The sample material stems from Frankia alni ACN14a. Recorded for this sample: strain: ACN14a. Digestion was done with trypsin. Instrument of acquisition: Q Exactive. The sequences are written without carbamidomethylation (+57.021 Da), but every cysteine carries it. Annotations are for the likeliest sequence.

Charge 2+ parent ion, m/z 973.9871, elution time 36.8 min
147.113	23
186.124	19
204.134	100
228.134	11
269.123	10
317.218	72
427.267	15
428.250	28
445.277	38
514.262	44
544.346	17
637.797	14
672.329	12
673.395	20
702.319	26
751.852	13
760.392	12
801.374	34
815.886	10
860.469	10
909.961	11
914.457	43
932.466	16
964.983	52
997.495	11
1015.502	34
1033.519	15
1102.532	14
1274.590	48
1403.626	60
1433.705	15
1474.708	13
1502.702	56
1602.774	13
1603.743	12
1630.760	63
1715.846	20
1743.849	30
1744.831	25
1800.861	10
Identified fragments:
ion	m/z
y1	147.11
y2	204.13
y3	317.22
y4	445.28
y5	544.35
y6	673.40
y9	932.47
y10	1033.52
y14	1433.71
b4	514.26
b6	672.33
b7	801.37
b8	914.46
b9	1015.50
b10	1102.53
b12	1274.59
b12^2	637.80
b13	1403.63
b13^2	702.32
b14	1502.70
b14^2	751.85
b15	1630.76
b15^2	815.89
b16	1743.85
b17	1800.86
y2-18	186.12
y4-18	427.27
y4-17	428.25
b2-17	269.12
b9-18	997.50
a14	1474.71
a16	1715.85
parent-18^2	964.98
int. VQ	228.13
Call: ERIDSAELTSGDEVQIGK, confident, 98%
Modifications: none | Error: +0.2 ppm | From protein: FHA domain-containing protein (FRAAL2271, Q0RNG8) | Organism: Frankia alni